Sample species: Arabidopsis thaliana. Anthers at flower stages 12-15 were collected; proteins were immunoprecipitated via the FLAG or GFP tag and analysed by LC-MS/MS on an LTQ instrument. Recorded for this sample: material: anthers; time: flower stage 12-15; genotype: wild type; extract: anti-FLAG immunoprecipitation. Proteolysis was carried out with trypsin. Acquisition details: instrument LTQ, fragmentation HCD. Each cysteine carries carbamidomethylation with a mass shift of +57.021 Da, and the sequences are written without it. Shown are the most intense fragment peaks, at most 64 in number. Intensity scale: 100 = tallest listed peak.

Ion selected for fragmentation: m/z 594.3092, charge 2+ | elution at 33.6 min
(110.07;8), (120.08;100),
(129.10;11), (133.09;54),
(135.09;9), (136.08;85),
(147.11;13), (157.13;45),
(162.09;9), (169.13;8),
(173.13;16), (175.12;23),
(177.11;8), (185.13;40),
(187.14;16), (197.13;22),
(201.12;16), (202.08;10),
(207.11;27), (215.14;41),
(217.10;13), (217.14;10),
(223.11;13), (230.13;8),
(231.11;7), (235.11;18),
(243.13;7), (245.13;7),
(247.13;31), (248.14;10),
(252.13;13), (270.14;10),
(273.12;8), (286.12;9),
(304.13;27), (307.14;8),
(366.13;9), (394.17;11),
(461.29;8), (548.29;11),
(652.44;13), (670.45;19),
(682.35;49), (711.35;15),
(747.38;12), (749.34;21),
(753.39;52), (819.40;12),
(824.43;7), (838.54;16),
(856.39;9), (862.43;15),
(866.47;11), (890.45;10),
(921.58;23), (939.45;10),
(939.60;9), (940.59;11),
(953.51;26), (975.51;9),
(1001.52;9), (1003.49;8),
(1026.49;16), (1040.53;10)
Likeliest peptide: FSSLASSLGYR, probability 0.99
Theoretical neutral mass: 1186.5982 Da
Error: +4.7 ppm
Explained intensity: 37%
Cleavages seen: 6 of 10
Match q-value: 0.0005
Protein match: Phytanoyl-CoA dioxygenase (PAHX, Q9ZVF6)
Residues: 120-130
Taxon: Arabidopsis thaliana
Precursor neutral mass: 1186.604 Da
Order not shown by the fragments: S6-Y10
Labelled peaks: y1 = 175.12 | y6 = 682.35 | y7 = 753.39 | y8 = 866.47 | y9 = 953.51 | y10 = 1040.53 | b2 = 235.11 | b2-H2O = 217.10 | b3-H2O = 304.13 | a2 = 207.11 | Imm-F = 120.08 | Imm-Y = 136.08